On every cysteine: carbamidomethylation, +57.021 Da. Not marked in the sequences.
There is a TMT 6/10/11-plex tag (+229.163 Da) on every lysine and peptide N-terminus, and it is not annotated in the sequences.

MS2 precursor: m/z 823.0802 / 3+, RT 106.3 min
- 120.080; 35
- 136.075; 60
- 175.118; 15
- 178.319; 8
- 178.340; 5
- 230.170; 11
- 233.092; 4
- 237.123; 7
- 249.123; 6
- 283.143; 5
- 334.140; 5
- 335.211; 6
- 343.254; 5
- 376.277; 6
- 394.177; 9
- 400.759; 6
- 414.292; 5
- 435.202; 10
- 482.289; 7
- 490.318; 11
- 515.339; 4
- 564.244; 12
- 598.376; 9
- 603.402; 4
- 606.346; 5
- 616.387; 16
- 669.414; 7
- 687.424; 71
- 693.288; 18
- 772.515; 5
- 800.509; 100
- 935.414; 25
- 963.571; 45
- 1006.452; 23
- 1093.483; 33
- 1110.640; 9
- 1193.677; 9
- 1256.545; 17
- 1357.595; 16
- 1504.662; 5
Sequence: LATTALYFTYSALEEEMER - secure
PTMs: only the fixed ones | Formula: C108[13C]4H172N23[15N]O36S | Precursor mass error: -0.1 ppm | Share of listed intensity explained: 87% | From protein: Heme oxygenase 2 (HMOX2, P30519) | Organism: Homo sapiens
Assignments:
120.080 immonium F
136.075 immonium Y
175.118 y1
230.170 cleaved tag
249.123 internal-FT
343.254 b1
414.292 b2
435.202 y3
515.339 b3
564.244 y4
598.376 b4-H2O
616.387 b4
669.414 b5-H2O
687.424 b5
693.288 y5
772.515 a6
800.509 b6
935.414 y7
963.571 b7
1006.452 y8
1093.483 y9
1110.640 b8
1193.677 b9-H2O
1256.545 y10
1357.595 y11
1504.662 y12

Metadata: Organism: Homo sapiens. Conditions of this sample: material: cultured cells. The protease used was trypsin. Spectra were acquired by HCD fragmentation; the instrument was Orbitrap Fusion Lumos.